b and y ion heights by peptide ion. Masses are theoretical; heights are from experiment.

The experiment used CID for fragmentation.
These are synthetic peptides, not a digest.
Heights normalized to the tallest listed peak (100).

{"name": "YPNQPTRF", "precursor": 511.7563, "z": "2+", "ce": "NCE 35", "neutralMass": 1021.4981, "peak_mz": [166.086,260.648,261.123,322.187,375.166,381.698,423.235,429.217,430.225,503.225,520.288,600.278,648.346,701.325,762.389,857.426,859.442], "rel_int": [5,1,12,4,5,4,5,18,100,75,84,2,18,1,35,5,7], "annotation": ["y1","y4^2+","b2","y2","b3","y6^2+","y3","b7^2+","y7^2+","b4","y4","b5","y5","b6","y6","b7","y7"]}

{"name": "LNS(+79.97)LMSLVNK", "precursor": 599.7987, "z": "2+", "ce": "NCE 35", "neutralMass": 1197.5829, "peak_mz": [228.134,261.156,360.224,395.133,402.736,473.308,486.235,508.217,543.257,560.340,639.257,691.381,726.289,804.465,839.373,938.442,971.463,1052.485,1085.506], "rel_int": [22,31,38,12,2,22,6,6,57,100,10,89,4,25,10,4,29,7,4], "annotation": ["b2","y2","y3","b3","y7^2+","y4","y8^2+","b4","y9^2+","y5","b5","y6","b6","y7","b7","b8","y8","b9","y9"]}

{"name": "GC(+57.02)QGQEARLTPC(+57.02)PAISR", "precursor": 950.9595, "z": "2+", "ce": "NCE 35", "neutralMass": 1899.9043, "peak_mz": [375.235,446.272,531.198,543.325,585.824,599.785,621.343,660.241,679.801,685.864,703.356,728.327,731.278,749.893,763.846,778.404,800.408,820.388,842.433,887.379,901.456,922.449,1000.463,1014.540,1101.511,1170.641,1241.678,1358.594,1498.779,1526.684,1639.768,1726.800], "rel_int": [2,2,2,23,4,10,67,4,4,4,6,2,2,8,4,8,100,6,17,42,60,4,17,52,60,2,10,29,2,10,10,15], "annotation": ["y3","y4","b5","y5","y10^2+","b11^2+","y11^2+","b6","b12^2+","y12^2+","y6","b13^2+","b7","y13^2+","b14^2+","y14^2+","y7","b15^2+","y15^2+","b8","y8","y16^2+","b9","y9","b10","y10","y11","b12","y13","b14","b15","b16"]}